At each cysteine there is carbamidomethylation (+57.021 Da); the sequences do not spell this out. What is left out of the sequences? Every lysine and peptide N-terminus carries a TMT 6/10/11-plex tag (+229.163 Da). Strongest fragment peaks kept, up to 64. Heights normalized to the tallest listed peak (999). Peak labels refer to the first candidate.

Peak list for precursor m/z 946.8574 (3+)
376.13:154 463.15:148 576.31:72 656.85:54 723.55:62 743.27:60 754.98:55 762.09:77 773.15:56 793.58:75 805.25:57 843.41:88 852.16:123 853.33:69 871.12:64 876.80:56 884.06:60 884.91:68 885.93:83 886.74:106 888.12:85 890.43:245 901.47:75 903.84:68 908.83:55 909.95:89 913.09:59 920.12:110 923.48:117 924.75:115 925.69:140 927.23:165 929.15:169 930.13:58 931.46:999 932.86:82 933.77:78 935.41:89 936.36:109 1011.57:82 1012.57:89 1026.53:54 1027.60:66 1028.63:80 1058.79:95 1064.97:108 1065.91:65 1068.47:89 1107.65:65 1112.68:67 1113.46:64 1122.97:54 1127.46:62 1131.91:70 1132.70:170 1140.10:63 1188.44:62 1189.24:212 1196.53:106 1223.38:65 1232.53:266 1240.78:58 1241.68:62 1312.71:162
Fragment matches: no assignments
Best match: not identified

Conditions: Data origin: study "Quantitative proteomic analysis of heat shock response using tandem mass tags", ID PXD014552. The sample was taken from Saccharomyces cerevisiae. Sample conditions: run type: fraction series; method: TMT 2-plex, multinotch SPS-MS3, Orbitrap Fusion; fraction: super-fraction 12. Expect fragment mass errors of up to 0.5 m/z.